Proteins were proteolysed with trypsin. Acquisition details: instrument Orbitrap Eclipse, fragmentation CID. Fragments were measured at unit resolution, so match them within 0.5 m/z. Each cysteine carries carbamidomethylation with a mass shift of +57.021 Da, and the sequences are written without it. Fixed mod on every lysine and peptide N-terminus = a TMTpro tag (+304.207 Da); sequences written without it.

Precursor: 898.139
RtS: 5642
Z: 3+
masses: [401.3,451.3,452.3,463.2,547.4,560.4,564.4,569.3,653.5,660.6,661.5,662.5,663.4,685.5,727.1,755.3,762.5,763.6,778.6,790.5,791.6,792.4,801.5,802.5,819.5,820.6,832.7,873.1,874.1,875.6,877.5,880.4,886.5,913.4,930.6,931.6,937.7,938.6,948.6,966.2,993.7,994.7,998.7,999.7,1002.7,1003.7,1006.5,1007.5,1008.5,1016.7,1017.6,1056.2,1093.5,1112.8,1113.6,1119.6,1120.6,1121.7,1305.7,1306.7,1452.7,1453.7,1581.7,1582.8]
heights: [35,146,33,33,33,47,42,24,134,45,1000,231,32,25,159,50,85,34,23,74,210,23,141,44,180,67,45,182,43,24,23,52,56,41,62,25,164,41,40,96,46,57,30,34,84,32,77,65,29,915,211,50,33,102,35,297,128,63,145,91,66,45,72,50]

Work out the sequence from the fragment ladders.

With m/z 898.139 and charge 3+, the precursor has a neutral mass of 2691.395 Da.

From a start of water plus a proton (19.018), the y ions read from the C-terminal end:
y1 451.3: +432.3 = K(+304.21)
y2 564.4: +113.1 = L/I
y3 661.5: +97.1 = P
y4 762.5: +101.0 = T
y5 819.5: +57.0 = G
y6 948.6: +129.1 = E
The whole peptide (MH+) lies 1743.8 above the last y ion, matching unidentified residues

b series, reading in from the N-terminus, initial value a proton (1.007):
b(n) 790.5: +789.5 = unidentified residues
b(n) 877.5: +87.0 = S
b(n) 1006.5: +129.0 = E
b(n) 1119.6: +113.1 = L/I
b(n) 1305.7: +186.1 = W
b(n) 1452.7: +147.0 = F
b(n) 1581.7: +129.0 = E

Across the two ladders, b 1581.7 to the complement of y 948.6: 163.1 = Y

These steps get as far as [789.5 Da]SELWFEYEGTPLK, leaving the gaps open. Any L could be I.

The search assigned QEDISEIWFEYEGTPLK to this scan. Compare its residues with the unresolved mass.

Gap 789.5 -> (tmtpro)-QEDI (789.419)
The peptide's calculated mass is 2691.393 Da.

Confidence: very strong, 99%
Ion assignments:
m/z 661.5: y(3)
m/z 1016.7: b(14)(2+)
m/z 1119.6: b(7)
m/z 662.5: y(3) M+1
m/z 791.6: b(10)(2+)
m/z 873.1: b(11)(2+)
m/z 819.5: y(5)
m/z 937.7: b(12)(2+)
m/z 727.1: b(9)(2+)
m/z 451.3: y(1)
m/z 1305.7: b(8)
m/z 801.5: y(5)-H2O
m/z 653.5: b(8)(2+)
m/z 1120.6: b(7) M+1
m/z 1112.8: b(16)-H2O(2+)
m/z 966.2: b(13)(2+)
m/z 1306.7: b(8) M+1
m/z 762.5: y(4)
m/z 1006.5: b(6)
m/z 790.5: b(4)
m/z 1581.7: b(10)
m/z 820.6: y(5) M+1
m/z 1452.7: b(9)
m/z 930.6: y(6)-H2O
m/z 1582.8: b(10) M+1
m/z 1453.7: b(9) M+1
m/z 564.4: y(2)
m/z 948.6: y(6)
m/z 763.6: y(4) M+1
m/z 452.3: y(1) M+1
m/z 1093.5: y(7)-H2O
m/z 877.5: b(5)